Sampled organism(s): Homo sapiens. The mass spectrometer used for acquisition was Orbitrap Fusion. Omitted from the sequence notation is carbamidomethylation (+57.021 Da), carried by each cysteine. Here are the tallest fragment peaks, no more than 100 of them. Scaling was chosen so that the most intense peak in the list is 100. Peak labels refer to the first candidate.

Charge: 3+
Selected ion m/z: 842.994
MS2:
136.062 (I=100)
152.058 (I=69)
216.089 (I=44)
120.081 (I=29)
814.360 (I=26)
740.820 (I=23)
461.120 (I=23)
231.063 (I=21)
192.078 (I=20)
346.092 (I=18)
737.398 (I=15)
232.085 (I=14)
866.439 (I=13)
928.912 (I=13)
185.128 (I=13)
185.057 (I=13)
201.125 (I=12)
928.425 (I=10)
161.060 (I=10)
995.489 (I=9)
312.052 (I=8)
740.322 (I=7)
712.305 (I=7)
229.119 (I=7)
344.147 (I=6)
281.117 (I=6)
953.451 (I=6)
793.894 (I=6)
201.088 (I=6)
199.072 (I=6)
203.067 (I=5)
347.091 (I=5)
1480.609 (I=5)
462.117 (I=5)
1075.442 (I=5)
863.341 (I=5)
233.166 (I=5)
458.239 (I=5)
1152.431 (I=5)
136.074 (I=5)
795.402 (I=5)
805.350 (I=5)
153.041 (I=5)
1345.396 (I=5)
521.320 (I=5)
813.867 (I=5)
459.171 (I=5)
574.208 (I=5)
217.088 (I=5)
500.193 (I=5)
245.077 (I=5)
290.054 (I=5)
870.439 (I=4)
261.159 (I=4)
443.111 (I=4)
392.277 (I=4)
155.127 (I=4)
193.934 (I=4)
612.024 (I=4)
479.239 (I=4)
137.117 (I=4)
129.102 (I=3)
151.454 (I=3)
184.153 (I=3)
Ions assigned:
y1	185.128
y3	392.277
y4	521.320
y4++	261.159
y6	737.398
y7	866.439
y8	995.489
y14++	863.341
b2	231.063
b3	346.092
b4	461.120
b5	574.208
y12-H3PO4++	712.305
y13-H3PO4	1480.609
y13-H3PO4++	740.820
y14-H3PO4++	814.360
b4-H2O	443.111
b10-H3PO4	1075.442
a2	203.067
int DDI	344.147
int DDDI	459.171
F immonium	120.081
b3 M+1	347.091
b4 M+1	462.117
Putative IDs:
1. DDDDIDLFGS[Phospho]DDEEESEEAK[Label:13C(6)15N(2)]R[Label:13C(6)15N(4)] (99%)
Mods: phosphorylation on S10, a heavy SILAC label on K20 and a heavy SILAC label on R21
Calculated monoisotopic mass: 2525.9562 Da
Intensity explained: 37%
Bonds covered: 11 of 20
Neutral mass: 2525.960 Da
Order taken from the database: D6-L7, F8-E13, S16-E17, A19-K20